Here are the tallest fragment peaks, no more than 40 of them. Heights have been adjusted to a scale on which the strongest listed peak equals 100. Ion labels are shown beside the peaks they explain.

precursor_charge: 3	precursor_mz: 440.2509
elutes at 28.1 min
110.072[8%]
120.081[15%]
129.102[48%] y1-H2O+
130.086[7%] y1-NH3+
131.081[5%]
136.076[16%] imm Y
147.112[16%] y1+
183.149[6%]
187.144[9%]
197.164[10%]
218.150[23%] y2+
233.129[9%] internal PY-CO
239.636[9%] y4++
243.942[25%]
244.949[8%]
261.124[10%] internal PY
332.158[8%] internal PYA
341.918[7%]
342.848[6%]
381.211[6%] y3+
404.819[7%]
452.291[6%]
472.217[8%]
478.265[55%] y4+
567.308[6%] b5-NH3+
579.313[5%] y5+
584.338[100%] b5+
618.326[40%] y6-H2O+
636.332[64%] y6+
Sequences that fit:
1) KILNDVGTPYAK (confidence 99%)
Modifications: none
Calculated mass: 1317.7293 Da
Error: +1.2 ppm
Matched intensity: 78%
Backbone bonds with an ion: 7 of 11
Species: Saccharomyces cerevisiae
Order not fixed by the main ion series: K1-D5

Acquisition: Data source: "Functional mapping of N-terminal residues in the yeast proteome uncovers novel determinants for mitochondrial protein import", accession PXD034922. Material from Saccharomyces cerevisiae was analysed. Sample details: strain: BY4741; material: cells; genotype: NAT3-protein A tagged; treatment: bait Nat3p (NatB); extract: IgG affinity purification of translating ribosomes (sel-TRAP). Proteolytic enzyme: trypsin. Instrument: Q Exactive (fragmentation by HCD).